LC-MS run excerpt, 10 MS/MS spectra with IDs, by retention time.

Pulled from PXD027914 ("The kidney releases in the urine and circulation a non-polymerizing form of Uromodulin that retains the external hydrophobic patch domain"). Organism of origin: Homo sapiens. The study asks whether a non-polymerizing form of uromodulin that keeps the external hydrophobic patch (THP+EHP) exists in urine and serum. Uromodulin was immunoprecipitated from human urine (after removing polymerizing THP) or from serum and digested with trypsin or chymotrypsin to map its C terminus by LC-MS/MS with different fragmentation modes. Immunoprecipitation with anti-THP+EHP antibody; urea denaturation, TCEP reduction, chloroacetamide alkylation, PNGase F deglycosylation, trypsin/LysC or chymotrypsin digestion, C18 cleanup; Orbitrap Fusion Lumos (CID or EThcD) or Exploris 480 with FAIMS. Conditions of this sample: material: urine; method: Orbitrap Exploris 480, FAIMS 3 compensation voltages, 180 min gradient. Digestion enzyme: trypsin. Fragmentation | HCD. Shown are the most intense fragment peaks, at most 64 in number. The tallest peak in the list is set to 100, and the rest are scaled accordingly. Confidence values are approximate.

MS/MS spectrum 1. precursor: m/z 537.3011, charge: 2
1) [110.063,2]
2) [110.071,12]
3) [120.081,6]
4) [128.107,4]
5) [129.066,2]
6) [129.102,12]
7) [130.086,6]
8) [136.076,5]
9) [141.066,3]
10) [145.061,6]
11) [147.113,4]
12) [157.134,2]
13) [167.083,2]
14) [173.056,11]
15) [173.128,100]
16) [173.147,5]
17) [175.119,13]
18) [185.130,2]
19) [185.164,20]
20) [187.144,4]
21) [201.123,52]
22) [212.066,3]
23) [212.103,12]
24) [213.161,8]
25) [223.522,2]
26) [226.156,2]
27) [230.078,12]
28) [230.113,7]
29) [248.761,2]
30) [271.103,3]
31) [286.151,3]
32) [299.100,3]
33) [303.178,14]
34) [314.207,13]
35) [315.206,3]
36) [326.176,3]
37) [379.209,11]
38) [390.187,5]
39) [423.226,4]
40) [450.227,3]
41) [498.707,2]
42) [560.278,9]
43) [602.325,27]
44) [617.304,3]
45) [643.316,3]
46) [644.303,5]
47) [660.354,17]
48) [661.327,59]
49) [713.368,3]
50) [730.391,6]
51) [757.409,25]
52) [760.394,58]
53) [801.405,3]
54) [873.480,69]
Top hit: TVIVTQEQR (confidence 99%)
Mods: none
Chemical formula: C45H80N14O16
Calculated monoisotopic mass: 1072.5877 Da
Source protein: Phosphoenolpyruvate carboxykinase, cytosolic [GTP] (PCK1, P35558)
Identified fragments: a2 (173.13); y1 (175.12); int. VI-CO (185.16); b2 (201.12); int. TQ-H2O (212.10); int. VI (213.16); int. TQ (230.11); y2-NH3 (286.15); y2 (303.18); b3 (314.21); y4 (560.28); y5-H2O (643.32); y5-NH3 (644.30); y5 (661.33); y6 (760.39); y7 (873.48)

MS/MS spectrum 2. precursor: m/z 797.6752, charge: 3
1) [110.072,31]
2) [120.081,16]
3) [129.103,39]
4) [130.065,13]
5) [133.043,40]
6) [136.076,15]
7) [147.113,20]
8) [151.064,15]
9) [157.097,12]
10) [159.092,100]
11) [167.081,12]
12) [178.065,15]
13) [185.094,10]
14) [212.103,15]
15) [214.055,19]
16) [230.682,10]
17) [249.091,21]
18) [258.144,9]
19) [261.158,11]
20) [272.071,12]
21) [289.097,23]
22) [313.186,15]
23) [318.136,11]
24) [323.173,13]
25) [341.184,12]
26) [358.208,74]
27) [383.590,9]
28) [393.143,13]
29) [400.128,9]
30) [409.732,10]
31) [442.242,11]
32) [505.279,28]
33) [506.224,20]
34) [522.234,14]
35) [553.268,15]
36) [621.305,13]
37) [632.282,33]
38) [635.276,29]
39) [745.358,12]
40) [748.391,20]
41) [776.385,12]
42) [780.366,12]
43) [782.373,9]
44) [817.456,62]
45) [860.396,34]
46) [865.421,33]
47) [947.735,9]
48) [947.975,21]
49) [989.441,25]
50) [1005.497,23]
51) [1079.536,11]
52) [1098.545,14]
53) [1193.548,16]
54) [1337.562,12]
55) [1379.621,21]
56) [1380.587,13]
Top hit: RTC[+57.0215]VDIDEC[+57.0215]TEM[+15.9949]PFVC[+57.0215]SQK (confidence 90%)
Mods: carbamidomethylation on C3, carbamidomethylation on C9, oxidation on M12 and carbamidomethylation on C16
Chemical formula: C96H155N27O36S4
Calculated monoisotopic mass: 2390.0011 Da
Source protein: Low-density lipoprotein receptor-related protein 2 (LRP2, P98164)
Identified fragments: immonium F (120.08); y1-H2O (129.10); immonium C(cam) (133.04); y1 (147.11); y2-NH3 (258.14); y4 (522.23); y5 (621.31); b5 (632.28); b6 (745.36); b7 (860.40); y7 (865.42); b8 (989.44)

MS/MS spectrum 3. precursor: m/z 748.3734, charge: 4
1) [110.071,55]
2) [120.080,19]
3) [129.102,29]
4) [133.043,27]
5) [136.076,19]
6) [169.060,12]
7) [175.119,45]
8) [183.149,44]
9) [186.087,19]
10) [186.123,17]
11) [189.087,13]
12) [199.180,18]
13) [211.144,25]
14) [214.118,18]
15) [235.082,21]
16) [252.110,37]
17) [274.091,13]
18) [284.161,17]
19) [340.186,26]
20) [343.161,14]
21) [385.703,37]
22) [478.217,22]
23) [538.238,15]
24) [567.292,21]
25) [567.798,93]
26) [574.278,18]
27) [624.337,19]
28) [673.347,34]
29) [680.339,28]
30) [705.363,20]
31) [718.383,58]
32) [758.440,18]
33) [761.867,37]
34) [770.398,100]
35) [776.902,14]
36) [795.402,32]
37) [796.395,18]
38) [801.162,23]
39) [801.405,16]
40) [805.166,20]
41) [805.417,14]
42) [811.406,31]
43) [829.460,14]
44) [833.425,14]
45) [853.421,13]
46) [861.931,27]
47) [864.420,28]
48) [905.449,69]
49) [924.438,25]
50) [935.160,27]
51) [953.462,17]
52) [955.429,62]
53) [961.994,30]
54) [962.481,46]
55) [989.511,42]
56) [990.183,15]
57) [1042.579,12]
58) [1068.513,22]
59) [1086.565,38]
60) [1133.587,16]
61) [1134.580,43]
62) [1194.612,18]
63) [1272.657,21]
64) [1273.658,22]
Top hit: LIGHSSAEC[+57.0215]ILSGNAAHWSTKPPIC[+57.0215]QR (confidence 90%)
Mods: carbamidomethylation on C9 and carbamidomethylation on C25
Chemical formula: C128H204N40O39S2
Calculated monoisotopic mass: 2989.4651 Da
Source protein: Complement receptor type 1 (CR1, P17927)
Identified fragments: immonium H (110.07); immonium C(cam) (133.04); y1 (175.12); a2 (199.18); y6^2 (385.70); b9^2 (478.22); y5 (673.35); y11^2 (705.36); y6 (770.40); b8 (795.40); y14^2 (833.43); y15-NH3^2 (853.42); y15^2 (861.93); y16^2 (905.45); y17-NH3^2 (953.46); b9 (955.43); y17^2 (961.99); b10 (1068.51); y9 (1086.57); y10 (1272.66); y10 isotope (1273.66)

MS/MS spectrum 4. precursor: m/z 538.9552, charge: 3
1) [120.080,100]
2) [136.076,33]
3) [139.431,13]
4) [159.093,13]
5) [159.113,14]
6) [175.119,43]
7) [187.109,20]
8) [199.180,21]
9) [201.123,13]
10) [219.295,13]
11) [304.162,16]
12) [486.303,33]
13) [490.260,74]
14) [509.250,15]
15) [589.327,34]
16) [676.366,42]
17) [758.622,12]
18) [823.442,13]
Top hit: LLGPGPAADFSVSVER (confidence 90%)
Mods: none
Chemical formula: C72H115N19O23
Calculated monoisotopic mass: 1613.8413 Da
Source protein: Alpha-N-acetylglucosaminidase (NAGLU, P54802)
Identified fragments: immonium F (120.08); int. SV-CO (159.11); y1 (175.12); int. SV (187.11); a2 (199.18); y2 (304.16); y4 (490.26); y5 (589.33); y6 (676.37); y7 (823.44)

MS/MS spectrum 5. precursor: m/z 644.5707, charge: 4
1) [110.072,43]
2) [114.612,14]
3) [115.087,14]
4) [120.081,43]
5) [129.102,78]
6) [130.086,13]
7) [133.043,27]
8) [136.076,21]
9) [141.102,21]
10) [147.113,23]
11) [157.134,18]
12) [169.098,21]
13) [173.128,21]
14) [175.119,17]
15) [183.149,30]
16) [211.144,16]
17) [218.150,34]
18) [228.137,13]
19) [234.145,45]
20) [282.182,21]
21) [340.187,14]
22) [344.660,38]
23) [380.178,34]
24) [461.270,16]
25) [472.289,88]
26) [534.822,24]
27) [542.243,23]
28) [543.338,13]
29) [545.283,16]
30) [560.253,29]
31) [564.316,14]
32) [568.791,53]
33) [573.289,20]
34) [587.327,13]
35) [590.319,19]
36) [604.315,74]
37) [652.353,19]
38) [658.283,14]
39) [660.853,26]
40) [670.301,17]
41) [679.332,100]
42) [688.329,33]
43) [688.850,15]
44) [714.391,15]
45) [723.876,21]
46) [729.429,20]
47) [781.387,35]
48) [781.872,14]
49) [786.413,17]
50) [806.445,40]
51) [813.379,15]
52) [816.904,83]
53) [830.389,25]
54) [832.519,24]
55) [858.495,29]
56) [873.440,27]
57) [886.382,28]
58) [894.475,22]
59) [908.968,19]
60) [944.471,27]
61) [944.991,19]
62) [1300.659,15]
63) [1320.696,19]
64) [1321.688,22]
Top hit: QC[+57.0215]ASLQAAIADAEQRGEMALKDAK (confidence 90%)
Mods: carbamidomethylation on C2
Chemical formula: C105H179N33O38S2
Calculated monoisotopic mass: 2574.2530 Da
Source protein: Keratin, type II cytoskeletal 6C (KRT6C, P48668)
Identified fragments: y1-H2O (129.10); y1-NH3 (130.09); immonium C(cam) (133.04); y1 (147.11); y2 (218.15); y4 (461.27); b5-H2O (542.24); b5 (560.25); b6-H2O (670.30); y13^2 (723.88); y14^2 (781.39); y15^2 (816.90); b8 (830.39); y16^2 (873.44); y17^2 (908.97); y18^2 (944.47)

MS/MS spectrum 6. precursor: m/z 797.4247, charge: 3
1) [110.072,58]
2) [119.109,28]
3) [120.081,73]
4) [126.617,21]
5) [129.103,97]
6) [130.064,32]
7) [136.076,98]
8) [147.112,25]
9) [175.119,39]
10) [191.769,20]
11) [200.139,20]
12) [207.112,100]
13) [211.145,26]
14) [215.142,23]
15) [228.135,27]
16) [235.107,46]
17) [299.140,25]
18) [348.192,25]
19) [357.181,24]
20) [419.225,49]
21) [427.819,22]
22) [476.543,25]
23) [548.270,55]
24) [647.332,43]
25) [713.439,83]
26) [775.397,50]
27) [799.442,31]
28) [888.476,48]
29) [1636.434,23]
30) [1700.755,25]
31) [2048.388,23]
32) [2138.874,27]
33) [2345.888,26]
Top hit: SFLENLKVNTENLLQVENTGK (confidence 90%)
Mods: none
Chemical formula: C104H172N28O36
Calculated monoisotopic mass: 2389.2489 Da
Source protein: Phenazine biosynthesis-like domain-containing protein (PBLD, P30039)
Identified fragments: immonium F (120.08); y1-H2O (129.10); y1 (147.11); int. NL-CO (200.14); a2 (207.11); int. NL (228.14); b2 (235.11); b3 (348.19); y4 (419.23); y5 (548.27); y6 (647.33); y7 (775.40); b14-H2O^2 (799.44); y8 (888.48)

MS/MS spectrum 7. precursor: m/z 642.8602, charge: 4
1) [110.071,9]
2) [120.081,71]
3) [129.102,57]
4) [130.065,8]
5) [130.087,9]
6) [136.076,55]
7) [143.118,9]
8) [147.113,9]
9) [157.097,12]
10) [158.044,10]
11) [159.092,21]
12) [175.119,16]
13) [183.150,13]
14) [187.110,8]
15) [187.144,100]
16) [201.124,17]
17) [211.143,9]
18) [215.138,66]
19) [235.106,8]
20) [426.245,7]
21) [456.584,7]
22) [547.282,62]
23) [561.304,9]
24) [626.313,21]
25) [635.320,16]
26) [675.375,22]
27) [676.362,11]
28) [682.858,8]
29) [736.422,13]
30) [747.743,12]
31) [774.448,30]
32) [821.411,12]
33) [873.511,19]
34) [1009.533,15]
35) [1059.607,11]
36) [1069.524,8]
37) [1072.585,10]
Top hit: TLIPSTFFRDFAISVVVKPSSTR (confidence 90%)
Mods: none
Chemical formula: C119H190N30O33
Calculated monoisotopic mass: 2567.4112 Da
Source protein: Collagen alpha-1(XV) chain (COL15A1, P39059)
Identified fragments: immonium F (120.08); y1 (175.12); int. IP-CO (183.15); a2 (187.14); int. IS (201.12); int. IP (211.14); b2 (215.14); y5 (547.28); y6 (675.38); y20^3 (747.74); y7 (774.45); y8 (873.51); y10 (1059.61); y19^2 (1072.59)

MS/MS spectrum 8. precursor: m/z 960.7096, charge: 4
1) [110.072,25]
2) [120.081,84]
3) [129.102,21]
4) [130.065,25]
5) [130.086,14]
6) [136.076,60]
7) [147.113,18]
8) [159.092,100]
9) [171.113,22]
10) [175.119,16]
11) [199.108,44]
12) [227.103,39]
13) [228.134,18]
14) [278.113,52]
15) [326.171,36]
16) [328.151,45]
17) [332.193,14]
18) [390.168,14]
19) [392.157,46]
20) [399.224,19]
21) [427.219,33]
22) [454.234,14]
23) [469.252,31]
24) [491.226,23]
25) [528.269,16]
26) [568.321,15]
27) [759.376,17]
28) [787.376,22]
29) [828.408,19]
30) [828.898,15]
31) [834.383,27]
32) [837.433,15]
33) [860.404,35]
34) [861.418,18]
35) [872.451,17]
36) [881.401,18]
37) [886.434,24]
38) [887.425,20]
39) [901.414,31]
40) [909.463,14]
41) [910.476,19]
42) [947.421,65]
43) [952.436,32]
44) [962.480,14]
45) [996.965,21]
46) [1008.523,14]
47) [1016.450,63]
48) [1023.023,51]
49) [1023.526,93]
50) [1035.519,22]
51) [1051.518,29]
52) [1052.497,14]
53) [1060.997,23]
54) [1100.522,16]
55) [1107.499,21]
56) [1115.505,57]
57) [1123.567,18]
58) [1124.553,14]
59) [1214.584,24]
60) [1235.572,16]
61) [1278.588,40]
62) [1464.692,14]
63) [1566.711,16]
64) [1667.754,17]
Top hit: NYNVPYEPDSVVM[+15.9949]AEAPPGVETDLIDVGFTDDVKK (confidence 90%)
Mods: oxidation on M13
Chemical formula: C170H259N39O60S
Calculated monoisotopic mass: 3838.8135 Da
Source protein: IST1 homolog (IST1, P53990)
Identified fragments: immonium F (120.08); y1-H2O (129.10); y1-NH3 (130.09); immonium Y (136.08); y1 (147.11); b2 (278.11); int. PYE (390.17); b3 (392.16); b4 (491.23); y8 (909.46); y9 (1008.52); y19^2 (1023.02); y19^2 isotope (1023.53); y10 (1123.57)

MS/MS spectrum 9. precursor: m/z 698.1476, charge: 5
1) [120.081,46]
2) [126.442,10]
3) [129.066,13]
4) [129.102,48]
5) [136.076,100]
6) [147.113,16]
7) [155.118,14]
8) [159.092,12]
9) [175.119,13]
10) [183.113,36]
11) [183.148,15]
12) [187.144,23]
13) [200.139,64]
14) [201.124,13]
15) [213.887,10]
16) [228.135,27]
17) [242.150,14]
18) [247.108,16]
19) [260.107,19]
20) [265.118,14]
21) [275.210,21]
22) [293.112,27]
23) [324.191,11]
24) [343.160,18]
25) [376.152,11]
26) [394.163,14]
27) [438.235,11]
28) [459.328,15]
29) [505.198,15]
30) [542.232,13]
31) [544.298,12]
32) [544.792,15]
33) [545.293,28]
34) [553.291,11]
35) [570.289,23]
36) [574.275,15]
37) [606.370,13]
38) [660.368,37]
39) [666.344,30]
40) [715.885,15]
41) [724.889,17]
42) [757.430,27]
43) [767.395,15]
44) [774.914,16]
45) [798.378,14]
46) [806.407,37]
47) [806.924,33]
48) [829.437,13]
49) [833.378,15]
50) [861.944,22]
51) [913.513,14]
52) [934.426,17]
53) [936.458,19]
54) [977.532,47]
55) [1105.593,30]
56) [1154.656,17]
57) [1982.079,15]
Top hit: QVLDNLTMEKSDLEMQYETLQEELM[+15.9949]ALKK (confidence 90%)
Mods: oxidation on M25
Chemical formula: C149H248N36O53S3
Calculated monoisotopic mass: 3485.6980 Da
Source protein: Keratin, type I cytoskeletal 9 (KRT9, P35527)
Identified fragments: y1-H2O (129.10); immonium Y (136.08); y1 (147.11); a2 (200.14); b2 (228.14); int. LQ (242.15); int. MQ (260.11); int. YE-CO (265.12); y2 (275.21); int. YE (293.11); b3-NH3 (324.19); int. LDN (343.16); int. YET-H2O (376.15); int. YET (394.16); b4-H2O (438.24); y4 (459.33); y9-H2O^2 (544.30); y9-NH3^2 (544.79); b5 (570.29); y5 (606.37); y11^2 (660.37); b6-NH3 (666.34); y12-H2O^2 (715.89); y12^2 (724.89); b7-NH3 (767.40); y14-NH3^2 (861.94); y8 (977.53); y9 (1105.59)

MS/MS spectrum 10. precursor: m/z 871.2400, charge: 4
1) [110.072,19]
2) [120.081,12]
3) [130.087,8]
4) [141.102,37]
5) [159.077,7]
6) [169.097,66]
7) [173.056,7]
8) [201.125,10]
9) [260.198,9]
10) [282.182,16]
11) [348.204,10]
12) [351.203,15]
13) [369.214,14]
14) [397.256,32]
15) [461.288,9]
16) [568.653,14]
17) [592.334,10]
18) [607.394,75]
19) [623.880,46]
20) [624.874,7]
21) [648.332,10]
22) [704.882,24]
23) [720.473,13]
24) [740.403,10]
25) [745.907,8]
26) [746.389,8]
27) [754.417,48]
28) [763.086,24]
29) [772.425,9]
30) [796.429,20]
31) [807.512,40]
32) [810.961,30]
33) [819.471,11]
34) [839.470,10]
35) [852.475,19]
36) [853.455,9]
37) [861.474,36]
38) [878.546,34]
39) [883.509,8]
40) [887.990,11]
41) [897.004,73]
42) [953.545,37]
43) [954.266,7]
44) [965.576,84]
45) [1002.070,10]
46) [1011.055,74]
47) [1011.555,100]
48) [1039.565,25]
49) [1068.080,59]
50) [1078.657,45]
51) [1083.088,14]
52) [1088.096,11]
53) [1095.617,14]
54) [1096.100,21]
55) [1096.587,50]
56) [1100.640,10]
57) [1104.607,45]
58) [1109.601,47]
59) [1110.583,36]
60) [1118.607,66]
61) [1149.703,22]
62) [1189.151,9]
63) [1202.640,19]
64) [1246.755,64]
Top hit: ALDREREPSLQLVLTALDGGTPALSASLPIHIK (confidence 99%)
Mods: none
Chemical formula: C154H261N43O48
Calculated monoisotopic mass: 3480.9304 Da
Source protein: Protocadherin gamma-C3 (PCDHGC3, Q9UN70)
Identified fragments: immonium H (110.07); y1-NH3 (130.09); int. PA-CO (141.10); int. GT (159.08); int. PA (169.10); int. DG (173.06); int. SL (201.13); y2 (260.20); int. PAL (282.18); int. PIH (348.20); int. PALS (369.21); y3 (397.26); int. LPIH (461.29); y5 (607.39); y12^2 (623.88); b11^2 (648.33); b12^2 (704.88); y6 (720.47); b13-NH3^2 (745.91); b13^2 (754.42); y7 (807.51); b14^2 (810.96); b15-H2O^2 (852.48); b15^2 (861.47); y8 (878.55); b16-H2O^2 (887.99); b16^2 (897.00); b17^2 (953.55); y9 (965.58); b18^2 (1011.06); b18^2 isotope (1011.56); b19^2 (1039.57); b20^2 (1068.08); y10 (1078.66); b21-H2O^2 (1109.60); b21^2 (1118.61); y11 (1149.70); b23^2 (1202.64); y12 (1246.76)